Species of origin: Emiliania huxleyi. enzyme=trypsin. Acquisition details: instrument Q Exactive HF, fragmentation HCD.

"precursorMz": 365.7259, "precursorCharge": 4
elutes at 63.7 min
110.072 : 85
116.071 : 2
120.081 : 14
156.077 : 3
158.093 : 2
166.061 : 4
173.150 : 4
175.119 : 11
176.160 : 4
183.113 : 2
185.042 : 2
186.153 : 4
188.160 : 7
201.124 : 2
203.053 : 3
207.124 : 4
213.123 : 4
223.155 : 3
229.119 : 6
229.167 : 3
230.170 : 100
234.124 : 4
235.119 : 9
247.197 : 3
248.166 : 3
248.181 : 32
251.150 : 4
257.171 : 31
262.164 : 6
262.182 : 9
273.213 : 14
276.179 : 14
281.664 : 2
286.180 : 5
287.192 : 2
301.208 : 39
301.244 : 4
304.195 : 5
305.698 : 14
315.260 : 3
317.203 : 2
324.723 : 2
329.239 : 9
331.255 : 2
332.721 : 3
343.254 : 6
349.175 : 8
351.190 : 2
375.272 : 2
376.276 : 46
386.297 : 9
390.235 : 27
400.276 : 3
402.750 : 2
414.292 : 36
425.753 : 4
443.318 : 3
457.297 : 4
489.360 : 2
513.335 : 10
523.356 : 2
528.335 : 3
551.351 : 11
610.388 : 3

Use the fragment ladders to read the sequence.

The precursor is at m/z 365.7259, its charge is 4+, and its neutral mass is 1458.874 Da.

Starting from water plus a proton (19.018), the y series reads from the C-terminus:
y1 376.276: +357.258 = K(+229.16)
y2 513.335: +137.059 = H
y3 610.388: +97.053 = P
Delta mass, final y ion to intact peptide (MH+): 849.49 = unidentified residues

We read the b series from the N-terminus, starting from a proton (1.007):
b1 301.208: +300.201 = A with the terminal +229.16
b2 414.292: +113.084 = L/I
b3 551.351: +137.059 = H

Joining the ladders at b 551.351 and y 610.388: 299.15 = a gap consistent with L/I + W

Partial sequence: [+229.1629]-ALH{299.15}PHK[+229.1629]. I and L are not distinguished.

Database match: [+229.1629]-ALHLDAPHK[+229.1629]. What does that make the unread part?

The gap of 299.15 is LDA, calculated 299.148.
Calculated mass 1458.871 Da; observed 1458.874 Da.

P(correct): 0.99
Peak identities:
m/z 110.072: imm(H)
m/z 201.124: LD-CO internal
m/z 207.124: PH-CO internal
m/z 223.155: LH-CO internal
m/z 229.119: LD internal
m/z 230.170: cleaved tag
m/z 235.119: PH internal
m/z 251.150: LH internal
m/z 257.171: y2^2
m/z 273.213: a1
m/z 276.179: b3^2
m/z 301.208: b1
m/z 305.698: y3^2
m/z 332.721: b4^2
m/z 376.276: y1
m/z 386.297: a2
m/z 390.235: b5^2
m/z 414.292: b2
m/z 425.753: b6^2
m/z 513.335: y2
m/z 523.356: a3
m/z 551.351: b3
m/z 610.388: y3